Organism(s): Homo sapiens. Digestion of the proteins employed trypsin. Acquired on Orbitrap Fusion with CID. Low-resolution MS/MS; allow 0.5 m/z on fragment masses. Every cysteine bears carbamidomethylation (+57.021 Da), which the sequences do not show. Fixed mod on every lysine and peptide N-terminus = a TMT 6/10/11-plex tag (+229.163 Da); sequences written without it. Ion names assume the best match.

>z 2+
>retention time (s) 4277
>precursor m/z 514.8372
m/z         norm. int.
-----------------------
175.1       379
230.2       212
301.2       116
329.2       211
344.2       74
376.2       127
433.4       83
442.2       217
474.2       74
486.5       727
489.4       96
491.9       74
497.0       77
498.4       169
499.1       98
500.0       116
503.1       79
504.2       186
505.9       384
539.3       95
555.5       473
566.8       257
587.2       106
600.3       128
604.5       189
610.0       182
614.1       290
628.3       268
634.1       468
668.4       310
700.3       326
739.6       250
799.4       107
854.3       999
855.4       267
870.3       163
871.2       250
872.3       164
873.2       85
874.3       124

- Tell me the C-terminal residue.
  Arginine, R.

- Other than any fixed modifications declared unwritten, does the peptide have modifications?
  No, none.

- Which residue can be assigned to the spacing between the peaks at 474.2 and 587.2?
  A residue mass of 113.1, that of leucine or isoleucine (L/I), matches the observed gap of 113.0.

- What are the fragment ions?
  175.1 y_1 +R | 474.2 y_4 +LAD | 587.2 y_5 +L | 700.3 y_6 +L | 329.2 b_1 +V | 442.2 b_2 +L | 555.5 b_3 +L | 668.4 b_4 +L | 739.6 b_5 +A | 344.2 y_3-NH3 | 301.2 a_1 | 505.9 parent-H2O²⁺

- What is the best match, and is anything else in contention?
  VLLLADR
Probability correct: 99%